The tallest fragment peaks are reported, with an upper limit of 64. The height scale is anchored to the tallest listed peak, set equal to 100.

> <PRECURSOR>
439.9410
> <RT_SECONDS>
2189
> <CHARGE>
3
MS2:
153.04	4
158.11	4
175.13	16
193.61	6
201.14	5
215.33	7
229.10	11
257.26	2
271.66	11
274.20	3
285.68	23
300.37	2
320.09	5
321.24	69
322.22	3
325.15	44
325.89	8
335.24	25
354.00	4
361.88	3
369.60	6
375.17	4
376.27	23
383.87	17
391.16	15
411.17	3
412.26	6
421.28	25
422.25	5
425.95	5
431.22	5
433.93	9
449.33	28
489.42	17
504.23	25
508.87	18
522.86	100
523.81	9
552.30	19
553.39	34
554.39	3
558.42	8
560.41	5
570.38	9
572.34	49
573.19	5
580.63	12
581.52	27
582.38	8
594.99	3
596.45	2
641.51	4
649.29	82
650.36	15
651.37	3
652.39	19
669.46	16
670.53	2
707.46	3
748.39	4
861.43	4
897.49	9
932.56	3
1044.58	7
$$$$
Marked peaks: 175.13 y1, 274.20 y2, 421.28 y3, 552.30 y4, 649.29 y5, 325.15 y5²⁺, 748.39 y6, 861.43 y7, 431.22 y7²⁺, 932.56 y8, 193.61 b1²⁺, 229.10 b2²⁺, 570.38 b3, 285.68 b3²⁺, 669.46 b4, 335.24 b4²⁺, 383.87 b5²⁺, 897.49 b6, 449.33 b6²⁺, 1044.58 b7, 522.86 b7²⁺, 572.34 b8²⁺, 158.11 y1-NH3, 257.26 y2-NH3, 553.39 b3-NH3, 433.93 precursor-H2O³⁺, 422.25 y3 isotope, 554.39 b3-NH3 isotope, 650.36 y5 isotope, 670.53 b4 isotope
Candidate: (tmt)-RALVPMFVR
Conf.: 99%
Molecular formula: C58[13C]4H105N16[15N]O12S
Calculated monoisotopic mass: 1316.7954 Da
Precursor mass error: +4.4 ppm
Intensity explained: 62%
Backbone bonds with an ion: 8 of 8
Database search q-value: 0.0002
Source protein: NADPH--cytochrome P450 reductase (Por, P37040)
Residues: 506-514
Species: Mus musculus
Precursor neutral mass: 1316.801 Da

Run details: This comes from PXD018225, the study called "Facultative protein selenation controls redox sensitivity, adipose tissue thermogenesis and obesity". Sample source (organism): Mus musculus. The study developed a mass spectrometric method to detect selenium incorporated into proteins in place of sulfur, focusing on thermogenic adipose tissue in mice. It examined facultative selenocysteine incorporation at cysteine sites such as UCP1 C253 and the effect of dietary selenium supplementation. Digested with trypsin. These are CID spectra acquired on LTQ Orbitrap Velos. Fragment masses are of low resolution, good to about 0.5 m/z.